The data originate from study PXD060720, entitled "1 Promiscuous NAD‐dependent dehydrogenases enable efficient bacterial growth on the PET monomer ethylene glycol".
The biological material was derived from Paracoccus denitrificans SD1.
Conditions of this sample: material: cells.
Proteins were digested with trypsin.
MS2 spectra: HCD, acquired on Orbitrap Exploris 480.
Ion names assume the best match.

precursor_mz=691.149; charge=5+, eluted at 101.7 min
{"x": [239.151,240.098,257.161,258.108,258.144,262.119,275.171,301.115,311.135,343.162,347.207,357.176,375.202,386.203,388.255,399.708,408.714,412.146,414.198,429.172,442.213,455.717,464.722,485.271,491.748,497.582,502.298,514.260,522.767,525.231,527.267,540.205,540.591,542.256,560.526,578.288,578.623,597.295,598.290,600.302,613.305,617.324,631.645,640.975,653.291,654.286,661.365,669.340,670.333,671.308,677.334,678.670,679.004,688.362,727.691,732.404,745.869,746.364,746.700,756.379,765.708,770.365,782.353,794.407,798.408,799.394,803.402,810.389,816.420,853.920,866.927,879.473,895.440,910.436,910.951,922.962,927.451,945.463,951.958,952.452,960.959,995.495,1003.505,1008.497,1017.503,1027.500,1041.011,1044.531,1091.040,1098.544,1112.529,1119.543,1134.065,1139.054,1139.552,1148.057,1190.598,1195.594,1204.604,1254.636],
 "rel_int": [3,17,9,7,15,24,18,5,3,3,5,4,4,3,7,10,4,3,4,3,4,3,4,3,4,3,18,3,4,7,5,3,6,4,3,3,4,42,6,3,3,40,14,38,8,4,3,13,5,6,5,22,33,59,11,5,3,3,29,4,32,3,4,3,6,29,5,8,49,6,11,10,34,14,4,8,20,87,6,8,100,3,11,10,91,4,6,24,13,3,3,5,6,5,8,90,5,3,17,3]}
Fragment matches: 275.171 -> y_2 +QK, 388.255 -> y_3 +I, 502.298 -> y_4 +N, 688.362 -> y_6 +AD, 816.420 -> y_7 +Q, 408.714 -> y_7++, 945.463 -> y_8 +E, 1044.531 -> y_9 +V, 522.767 -> y_9++, 442.213 -> b_7++, 491.748 -> b_8++ +V, 527.267 -> b_9++ +A, 613.305 -> b_11++ +TA, 677.334 -> b_12++ +Q, 745.869 -> b_13++ +H, 497.582 -> b_13+++, 810.389 -> b_14++ +E, 540.591 -> b_14+++, 866.927 -> b_15++ +L, 578.288 -> b_15+++, 895.440 -> b_16++ +G, 597.295 -> b_16+++, 960.959 -> b_17++ +M, 640.975 -> b_17+++, 1017.503 -> b_18++ +I, 678.670 -> b_18+++, 1091.040 -> b_19++ +F, 727.691 -> b_19+++, 1119.543 -> b_20++ +G, 746.700 -> b_20+++, 1148.057 -> b_21++ +G, 765.708 -> b_21+++, 1204.604 -> b_22++ +L, 803.402 -> b_22+++, 257.161 -> y_2-H2O, 258.144 -> y_2-NH3, 485.271 -> y_4-NH3, 600.302 -> y_5-NH3, 798.408 -> y_7-H2O, 799.394 -> y_7-NH3, 399.708 -> y_7-H2O++, 927.451 -> y_8-H2O, 464.722 -> y_8-NH3++, 1027.500 -> y_9-NH3, 514.260 -> y_9-NH3++, 1254.636 -> y_12-NH3, 951.958 -> b_17-H2O++, 952.452 -> b_17-NH3++, 1008.497 -> b_18-H2O++, 1139.054 -> b_21-H2O++, 1139.552 -> b_21-NH3++, 1195.594 -> b_22-H2O++, 240.098 -> internal EQ-H2O, 258.108 -> internal EQ, 262.119 -> internal FGG, 301.115 -> internal ADN, 343.162 -> internal DNI, 357.176 -> internal VEQ, 375.202 -> internal IFGG, 414.198 -> internal ADNI, 429.172 -> internal QADN, 578.623 -> b_15+++ iso1, 679.004 -> b_18+++ iso1, 746.364 -> b_13++ iso1
Best candidate: VDKHHHEVATAQHELGMIFGGLVEQADNIQK
Conf.: 0.99
Elemental formula: C150H235N45O47S
Calculated monoisotopic mass: 3450.7103 Da
Matched intensity: 83%
Backbone bonds with an ion: 21 of 30
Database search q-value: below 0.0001
Protein match: Glutamine synthetase (Pden_4462, A1BAI2)
Measured neutral mass: 3450.709 Da
Residues the ladder does not order: V1-E7, T10-A11, A26-D27, Q30-K31